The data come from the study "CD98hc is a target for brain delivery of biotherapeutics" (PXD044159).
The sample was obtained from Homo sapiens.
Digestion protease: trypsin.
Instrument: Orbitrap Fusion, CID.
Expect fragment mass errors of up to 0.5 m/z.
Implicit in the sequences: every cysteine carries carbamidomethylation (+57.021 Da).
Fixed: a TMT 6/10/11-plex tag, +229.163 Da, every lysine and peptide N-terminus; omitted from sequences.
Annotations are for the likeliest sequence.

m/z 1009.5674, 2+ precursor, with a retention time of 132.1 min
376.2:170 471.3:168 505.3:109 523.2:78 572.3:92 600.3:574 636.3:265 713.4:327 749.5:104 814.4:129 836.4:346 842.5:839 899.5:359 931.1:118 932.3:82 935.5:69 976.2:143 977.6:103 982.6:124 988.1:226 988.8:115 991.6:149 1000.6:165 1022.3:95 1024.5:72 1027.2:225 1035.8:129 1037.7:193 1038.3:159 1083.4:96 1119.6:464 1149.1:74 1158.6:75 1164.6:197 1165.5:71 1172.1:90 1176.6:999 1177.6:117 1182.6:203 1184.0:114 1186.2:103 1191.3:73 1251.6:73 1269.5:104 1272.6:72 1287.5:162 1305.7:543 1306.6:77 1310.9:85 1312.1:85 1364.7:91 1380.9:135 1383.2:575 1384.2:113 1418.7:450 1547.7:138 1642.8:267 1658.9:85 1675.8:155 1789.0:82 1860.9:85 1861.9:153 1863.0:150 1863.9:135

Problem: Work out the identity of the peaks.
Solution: y1 +K = 376.2, y2 +E = 505.3, y3 +M = 636.3, y4 +I = 749.5, y5 +S = 836.4, y6 +V = 935.5, y8 +PS = 1119.6, y9 +G = 1176.6, y10 +E = 1305.7, y11 +I = 1418.7, y12 +E = 1547.7, y13 +Q = 1675.8, b2 +LQ = 471.3, b3 +E = 600.3, b4 +I = 713.4, b5 +E = 842.5, b6 +G = 899.5, b9 +PSV = 1182.6, b10 +S = 1269.5, b13 +IME = 1642.8, y9-18 = 1158.6, y10-18 = 1287.5, y13-17 = 1658.9, b9-18 = 1164.6, b10-18 = 1251.6, b11-18 = 1364.7, a3 = 572.3, a5 = 814.4, precursor-18^2 = 1000.6, y9 iso1 = 1177.6, y10 iso1 = 1306.6

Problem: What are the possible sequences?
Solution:
1. LQEIEGPSVSIMEK: high

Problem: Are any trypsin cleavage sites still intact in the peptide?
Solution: Missed sites: 0.

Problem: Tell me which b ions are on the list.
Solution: b2, b3, b4, b5, b6, b9, b10 and b13.

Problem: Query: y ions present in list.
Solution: y1, y2, y3, y4, y5, y6, y8, y9, y10, y11, y12 and y13.

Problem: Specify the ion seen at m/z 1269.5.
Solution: Assignment for m/z 1269.5: b10, i.e. the first 10 residues (LQEIEGPSVS), charge 1+.